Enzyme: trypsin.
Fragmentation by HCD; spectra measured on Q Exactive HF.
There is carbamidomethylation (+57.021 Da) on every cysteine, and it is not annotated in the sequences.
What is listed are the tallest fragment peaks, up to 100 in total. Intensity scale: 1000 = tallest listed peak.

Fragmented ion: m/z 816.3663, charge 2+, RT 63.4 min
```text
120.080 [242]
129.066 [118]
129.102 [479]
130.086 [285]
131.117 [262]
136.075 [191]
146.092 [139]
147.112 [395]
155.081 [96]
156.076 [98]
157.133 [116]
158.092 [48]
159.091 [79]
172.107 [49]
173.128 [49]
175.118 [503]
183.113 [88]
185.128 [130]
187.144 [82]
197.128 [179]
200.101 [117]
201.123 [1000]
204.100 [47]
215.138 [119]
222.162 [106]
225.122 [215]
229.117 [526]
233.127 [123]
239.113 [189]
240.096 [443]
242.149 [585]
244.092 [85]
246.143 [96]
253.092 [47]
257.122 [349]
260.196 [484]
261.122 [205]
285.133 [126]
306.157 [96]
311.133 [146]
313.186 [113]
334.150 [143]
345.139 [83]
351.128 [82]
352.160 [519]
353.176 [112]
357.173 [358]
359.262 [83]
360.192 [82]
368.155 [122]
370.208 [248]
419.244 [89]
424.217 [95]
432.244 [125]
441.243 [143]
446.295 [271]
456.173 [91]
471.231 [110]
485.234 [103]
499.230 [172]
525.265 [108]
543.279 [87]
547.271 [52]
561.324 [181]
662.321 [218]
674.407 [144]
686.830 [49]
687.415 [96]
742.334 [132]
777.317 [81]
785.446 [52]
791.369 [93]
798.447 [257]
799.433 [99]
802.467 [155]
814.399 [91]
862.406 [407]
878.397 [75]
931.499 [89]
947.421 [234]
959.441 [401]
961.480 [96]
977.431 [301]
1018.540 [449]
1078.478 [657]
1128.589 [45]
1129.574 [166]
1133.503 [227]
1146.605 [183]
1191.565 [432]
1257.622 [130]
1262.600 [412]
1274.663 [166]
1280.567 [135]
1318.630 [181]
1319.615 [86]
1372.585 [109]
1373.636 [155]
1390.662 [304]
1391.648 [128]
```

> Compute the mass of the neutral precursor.
(m/z − 1.00728) × 2 = 1630.718 Da.

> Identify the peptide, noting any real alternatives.
VDHFWGLDDDGDLK
Match probability: 99%

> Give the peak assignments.
ion	m/z
immonium F	120.080
y1-H2O	129.102
y1-NH3	130.086
y1	147.112
immonium W	159.091
y2	260.196
b3-H2O	334.150
b3	352.160
y4	432.244
a4	471.231
b4	499.230
y5	547.271
b6	742.334
y7	777.317
y9	947.421
y10	1133.503
y11	1280.567

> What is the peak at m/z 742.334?
At m/z 742.334 the ion is b6, which denotes the first 6 residues (VDHFWG), charge 1+.

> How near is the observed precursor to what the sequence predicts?
With a calculated m/z of 816.3705, the error comes to -5.1 ppm.